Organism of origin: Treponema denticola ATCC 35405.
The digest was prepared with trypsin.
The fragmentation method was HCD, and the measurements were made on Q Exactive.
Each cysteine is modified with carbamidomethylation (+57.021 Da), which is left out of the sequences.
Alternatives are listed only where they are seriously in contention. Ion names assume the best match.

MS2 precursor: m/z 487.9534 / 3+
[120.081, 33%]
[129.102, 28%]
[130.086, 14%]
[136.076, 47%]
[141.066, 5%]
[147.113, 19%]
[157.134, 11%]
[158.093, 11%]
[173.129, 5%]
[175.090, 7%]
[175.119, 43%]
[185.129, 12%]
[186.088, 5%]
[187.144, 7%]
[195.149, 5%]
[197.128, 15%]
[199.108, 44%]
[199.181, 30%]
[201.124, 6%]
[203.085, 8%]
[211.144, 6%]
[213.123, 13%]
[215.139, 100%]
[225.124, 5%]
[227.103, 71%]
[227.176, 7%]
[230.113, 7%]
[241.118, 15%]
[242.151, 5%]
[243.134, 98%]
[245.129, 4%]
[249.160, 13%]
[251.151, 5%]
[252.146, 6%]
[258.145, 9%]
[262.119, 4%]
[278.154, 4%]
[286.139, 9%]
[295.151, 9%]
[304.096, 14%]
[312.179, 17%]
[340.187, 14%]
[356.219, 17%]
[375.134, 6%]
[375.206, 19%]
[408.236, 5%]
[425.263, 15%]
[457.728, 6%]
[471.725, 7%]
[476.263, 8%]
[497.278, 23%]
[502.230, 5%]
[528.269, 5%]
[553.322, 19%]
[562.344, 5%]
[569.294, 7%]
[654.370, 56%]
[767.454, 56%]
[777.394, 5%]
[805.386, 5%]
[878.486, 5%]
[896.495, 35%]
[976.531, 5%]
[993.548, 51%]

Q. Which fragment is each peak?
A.
y1-NH3	158.09
y1	175.12
internal PE-CO	199.11
internal II-CO	199.18
internal IP	211.14
a2	215.14
b2-H2O	225.12
internal PE	227.10
internal II	227.18
internal TQ	230.11
internal QI	242.15
b2	243.13
internal IH	251.15
y2-NH3	295.15
y2	312.18
internal IPE	340.19
b3	356.22
y3-NH3	408.24
y3	425.26
y8²⁺	497.28
y4	553.32
internal PEITQ	569.29
y5	654.37
y6	767.45
y7-H2O	878.49
y7	896.50
y8-NH3	976.53
y8	993.55

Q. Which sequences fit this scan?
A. LEIIPEITQIHR
Reliability: 0.99